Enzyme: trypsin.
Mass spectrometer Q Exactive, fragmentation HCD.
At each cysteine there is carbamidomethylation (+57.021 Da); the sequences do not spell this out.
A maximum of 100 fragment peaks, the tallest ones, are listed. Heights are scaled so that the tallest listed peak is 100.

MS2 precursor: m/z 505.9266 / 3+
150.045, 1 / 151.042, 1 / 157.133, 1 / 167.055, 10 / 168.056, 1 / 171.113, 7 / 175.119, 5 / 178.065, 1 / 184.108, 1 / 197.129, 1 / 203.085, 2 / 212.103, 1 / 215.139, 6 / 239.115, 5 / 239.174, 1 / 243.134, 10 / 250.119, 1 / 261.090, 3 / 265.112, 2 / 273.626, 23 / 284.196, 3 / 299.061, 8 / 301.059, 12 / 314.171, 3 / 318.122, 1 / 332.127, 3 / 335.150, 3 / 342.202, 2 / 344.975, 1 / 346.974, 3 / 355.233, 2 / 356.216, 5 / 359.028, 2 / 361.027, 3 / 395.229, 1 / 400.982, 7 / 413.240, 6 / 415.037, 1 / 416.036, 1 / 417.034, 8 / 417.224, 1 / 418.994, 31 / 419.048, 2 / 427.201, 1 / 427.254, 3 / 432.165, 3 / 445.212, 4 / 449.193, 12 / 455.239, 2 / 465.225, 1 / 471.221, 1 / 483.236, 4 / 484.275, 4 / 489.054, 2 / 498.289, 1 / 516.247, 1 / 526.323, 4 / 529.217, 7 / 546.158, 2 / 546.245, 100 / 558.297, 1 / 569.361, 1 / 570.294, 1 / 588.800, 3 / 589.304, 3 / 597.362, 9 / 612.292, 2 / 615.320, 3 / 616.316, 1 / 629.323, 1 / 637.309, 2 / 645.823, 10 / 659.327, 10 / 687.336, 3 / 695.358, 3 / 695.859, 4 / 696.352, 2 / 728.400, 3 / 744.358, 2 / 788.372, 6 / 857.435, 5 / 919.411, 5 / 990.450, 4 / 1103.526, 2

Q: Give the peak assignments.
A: {"y1": 175.12, "y2": 335.15, "y3": 449.19, "y4": 546.25, "y4²⁺": 273.63, "y5": 659.33, "y6": 788.37, "y7": 919.41, "y8": 990.45, "y9": 1103.53, "b2": 171.11, "b3": 284.20, "b4": 413.24, "b5": 526.32, "b6": 597.36, "b7": 728.40, "b8": 857.44, "y2-NH3": 318.12, "y3-NH3": 432.17, "y4-NH3": 529.22, "y4-NH3²⁺": 265.11, "b4-H2O": 395.23, "int PN-CO": 184.11, "int AM": 203.09, "int PN": 212.10, "int LE-CO": 215.14, "int LE": 243.13, "int ME": 261.09, "int ELA": 314.17, "int AME": 332.13, "int VLE": 342.20, "int LEL": 356.22, "int LELA": 427.25, "int ELAM": 445.21}

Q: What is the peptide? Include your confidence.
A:
* AVLELAMEIPNCR (prob. 0.99)

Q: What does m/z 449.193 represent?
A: m/z 449.193 is labelled y3, which refers to the last 3 residues (NCR), charge 1+.

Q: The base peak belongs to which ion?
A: m/z 546.245 is labelled y4, which refers to the last 4 residues (PNCR), charge 1+.

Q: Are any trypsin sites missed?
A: No, none.

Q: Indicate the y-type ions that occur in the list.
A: y1, y2, y3, y4, y5, y6, y7, y8 and y9.